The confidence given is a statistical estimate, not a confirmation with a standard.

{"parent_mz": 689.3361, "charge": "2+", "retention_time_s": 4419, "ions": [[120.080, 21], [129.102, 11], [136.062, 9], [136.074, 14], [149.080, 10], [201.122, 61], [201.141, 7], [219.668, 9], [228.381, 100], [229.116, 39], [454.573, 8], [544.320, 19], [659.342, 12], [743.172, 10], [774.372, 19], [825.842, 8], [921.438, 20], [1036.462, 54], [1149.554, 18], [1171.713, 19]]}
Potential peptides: {"DLIDFDDRQQI": "confident, 99%"}
Modified residues: none
Formula: C59H92N16O22
Theoretical neutral mass: 1376.6572 Da
Precursor mass error: +0.3 ppm
Explained intensity: 56%
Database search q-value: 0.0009
Termini: one end was not made by the enzyme
Assigned peaks:
* 120.08 = immonium F
* 201.12 = a2
* 229.12 = b2
* 544.32 = y4
* 659.34 = y5
* 774.37 = y6
* 921.44 = y7
* 1036.46 = y8
* 1149.55 = y9

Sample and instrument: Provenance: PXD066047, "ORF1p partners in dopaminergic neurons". The study covers Homo sapiens and Mus musculus. The sample: material: differentiated dopaminergic neurons. Digestion enzyme: trypsin. Spectra from Orbitrap Exploris 480, fragmentation method HCD.